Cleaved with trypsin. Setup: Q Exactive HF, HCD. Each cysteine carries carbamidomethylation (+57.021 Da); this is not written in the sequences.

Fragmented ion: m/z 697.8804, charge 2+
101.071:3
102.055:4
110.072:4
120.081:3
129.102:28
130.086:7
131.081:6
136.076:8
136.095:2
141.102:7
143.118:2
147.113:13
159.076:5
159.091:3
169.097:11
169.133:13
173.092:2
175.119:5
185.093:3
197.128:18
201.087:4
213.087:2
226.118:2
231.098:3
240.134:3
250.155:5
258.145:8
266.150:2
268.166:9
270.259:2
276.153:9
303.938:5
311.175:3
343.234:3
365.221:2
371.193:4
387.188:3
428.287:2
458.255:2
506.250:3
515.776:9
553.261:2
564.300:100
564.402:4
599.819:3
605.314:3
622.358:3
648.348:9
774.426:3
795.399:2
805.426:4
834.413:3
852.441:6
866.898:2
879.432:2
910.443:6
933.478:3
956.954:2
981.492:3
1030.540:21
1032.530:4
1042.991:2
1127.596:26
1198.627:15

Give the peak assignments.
{"147.113": "y1 +K", "276.153": "y2 +E", "506.250": "y4 +TE", "605.314": "y5 +V", "805.426": "y7 +TV", "933.478": "y8 +Q", "1030.540": "y9 +P", "515.776": "y9++", "1127.596": "y10 +P", "564.300": "y10++", "1198.627": "y11 +A", "599.819": "y11++", "648.348": "y12++ +P", "197.128": "b2 +VP", "268.166": "b3 +A", "365.221": "b4 +P", "129.102": "y1-H2O", "130.086": "y1-NH3", "258.145": "y2-H2O", "387.188": "y3-H2O", "250.155": "b3-H2O", "169.133": "a2", "141.102": "internal PA-CO", "169.097": "internal PA", "213.087": "internal TE-H2O", "226.118": "internal PQ", "231.098": "internal TE", "266.150": "internal PAP", "622.358": "internal PPQTVV", "101.071": "imm Q", "102.055": "imm E"}

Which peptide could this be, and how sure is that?
* VPAPPQTVVTEEK (0.99)

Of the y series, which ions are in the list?
y1, y2, y4, y5, y7, y8, y9, y10, y11 and y12.

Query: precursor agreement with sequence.
The deviation from the calculated m/z of 697.8799 is +0.7 ppm.